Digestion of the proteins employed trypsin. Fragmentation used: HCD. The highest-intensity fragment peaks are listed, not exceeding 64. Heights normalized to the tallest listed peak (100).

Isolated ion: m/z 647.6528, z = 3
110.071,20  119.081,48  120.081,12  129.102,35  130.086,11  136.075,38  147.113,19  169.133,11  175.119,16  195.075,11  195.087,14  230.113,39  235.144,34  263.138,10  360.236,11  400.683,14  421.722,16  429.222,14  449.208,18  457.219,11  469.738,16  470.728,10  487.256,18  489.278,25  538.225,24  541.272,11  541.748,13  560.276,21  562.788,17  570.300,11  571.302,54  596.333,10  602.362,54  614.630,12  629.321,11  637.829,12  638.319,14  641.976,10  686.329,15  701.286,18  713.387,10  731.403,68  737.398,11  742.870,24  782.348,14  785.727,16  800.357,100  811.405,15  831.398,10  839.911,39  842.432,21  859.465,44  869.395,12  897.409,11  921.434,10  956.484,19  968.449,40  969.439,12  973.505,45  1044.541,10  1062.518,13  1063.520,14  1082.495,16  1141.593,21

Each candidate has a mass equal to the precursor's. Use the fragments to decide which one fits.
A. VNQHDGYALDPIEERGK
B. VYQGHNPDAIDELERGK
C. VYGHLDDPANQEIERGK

C fits best.

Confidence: secure
Labelled peaks:
ion	m/z
imm(H)	110.071
y(1)-H2O	129.102
y(1)-NH3	130.086
imm(Y)	136.075
y(1)	147.113
int GH	195.087
a(2)	235.144
b(2)	263.138
y(3)	360.236
b(7)(2+)	400.683
y(7)-NH3(2+)	421.722
a(4)	429.222
b(8)(2+)	449.208
b(4)	457.219
y(8)(2+)	487.256
y(4)	489.278
y(14)(3+)	541.272
b(10)(2+)	541.748
y(15)(3+)	560.276
y(10)-NH3(2+)	562.788
b(5)	570.300
y(10)(2+)	571.302
y(5)	602.362
y(16)(3+)	614.630
prec-NH3(3+)	641.976
y(12)(2+)	686.329
y(6)-H2O	713.387
y(6)	731.403
y(13)(2+)	742.870
b(7)-H2O	782.348
b(7)	800.357
y(14)(2+)	811.405
y(15)-NH3(2+)	831.398
y(15)(2+)	839.911
y(7)-NH3	842.432
y(7)	859.465
b(8)	897.409
y(16)(2+)	921.434
y(8)-NH3	956.484
b(9)	968.449
y(8)	973.505
y(9)	1044.541
b(10)	1082.495
y(10)	1141.593